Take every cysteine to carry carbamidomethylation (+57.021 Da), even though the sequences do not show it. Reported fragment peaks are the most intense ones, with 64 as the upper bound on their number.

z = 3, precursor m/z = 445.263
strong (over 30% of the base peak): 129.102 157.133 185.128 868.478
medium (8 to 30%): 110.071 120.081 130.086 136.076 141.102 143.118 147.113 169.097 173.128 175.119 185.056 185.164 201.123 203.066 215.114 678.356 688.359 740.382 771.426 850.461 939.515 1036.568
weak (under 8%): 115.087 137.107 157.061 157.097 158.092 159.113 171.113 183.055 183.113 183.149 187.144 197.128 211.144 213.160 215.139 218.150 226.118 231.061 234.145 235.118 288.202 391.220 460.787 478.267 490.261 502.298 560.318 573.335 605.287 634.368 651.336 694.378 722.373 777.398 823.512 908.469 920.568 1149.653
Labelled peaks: {"147.113": "y1 +K", "218.150": "y2 +A", "478.267": "y4 +PY", "634.368": "y5 +R", "771.426": "y6 +H", "868.478": "y7 +P", "939.515": "y8 +A", "1036.568": "y9 +P", "1149.653": "y10 +L", "185.128": "b2 +LA", "129.102": "y1-18", "130.086": "y1-17", "201.123": "y2-17", "157.133": "a2", "141.102": "int PA-28", "169.097": "int PA", "183.149": "int LP-28", "211.144": "int LP", "235.118": "int PH", "391.220": "int PHR", "651.336": "int PHRPY", "722.373": "int PHRPYA", "110.071": "imm(H)", "136.076": "imm(Y)"}
Putative IDs:
* LALPAPHRPYAK - 99%
Chemical formula: C63H100N18O14
Monoisotopic mass: 1332.7666 Da
Cleavages seen: 9 of 11
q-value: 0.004
Measured neutral mass: 1332.767 Da

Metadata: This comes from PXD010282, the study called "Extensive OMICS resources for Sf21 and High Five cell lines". The study covers Spodoptera frugiperda and Trichoplusia ni. Conditions of this sample: strain: Sf21; material: cells; extract: tryptic peptides, high pH reversed-phase prefractionated; method: MaxQuant Andromeda peak list, HCD FTMS. The proteins underwent trypsin digestion. Fragments with a clear isotope pattern were recalculated as singly charged ions.